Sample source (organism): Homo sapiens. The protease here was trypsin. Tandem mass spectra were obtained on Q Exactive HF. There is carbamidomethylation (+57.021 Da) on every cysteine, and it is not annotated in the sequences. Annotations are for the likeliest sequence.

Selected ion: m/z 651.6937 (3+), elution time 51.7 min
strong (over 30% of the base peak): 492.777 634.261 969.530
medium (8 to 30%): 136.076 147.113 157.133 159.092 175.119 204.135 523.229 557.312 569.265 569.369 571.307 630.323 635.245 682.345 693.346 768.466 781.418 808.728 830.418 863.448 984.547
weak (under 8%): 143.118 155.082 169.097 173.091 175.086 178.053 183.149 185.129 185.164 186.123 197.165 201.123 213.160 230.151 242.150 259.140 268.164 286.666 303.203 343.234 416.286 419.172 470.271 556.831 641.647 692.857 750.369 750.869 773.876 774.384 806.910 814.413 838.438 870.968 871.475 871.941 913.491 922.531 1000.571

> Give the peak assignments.
147.11 → y1
204.14 → y2
303.20 → y3
416.29 → y4
984.55 → y9
492.78 → y9^2
692.86 → y13^2
750.37 → y14^2
806.91 → y15^2
863.45 → y16^2
569.37 → b5
969.53 → b9
186.12 → y2-H2O
569.27 → internal-PRAED
750.87 → y14^2+i

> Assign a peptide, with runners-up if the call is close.
1) KVLLDGVQ(deam)N(deam)PRAEDLVGK, probability 95%

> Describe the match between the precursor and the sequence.
The theoretical m/z is 651.6932, which gives an error of +0.7 ppm.

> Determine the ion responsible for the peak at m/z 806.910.
m/z 806.910 is due to y15^2, that is, the last 15 residues (LDGVQNPRAEDLVGK), charge 2+.

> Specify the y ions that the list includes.
y1, y2, y3, y4, y9, y13, y14, y15 and y16.

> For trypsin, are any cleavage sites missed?
Cleavage did not occur after K1 and R11; the total is 2.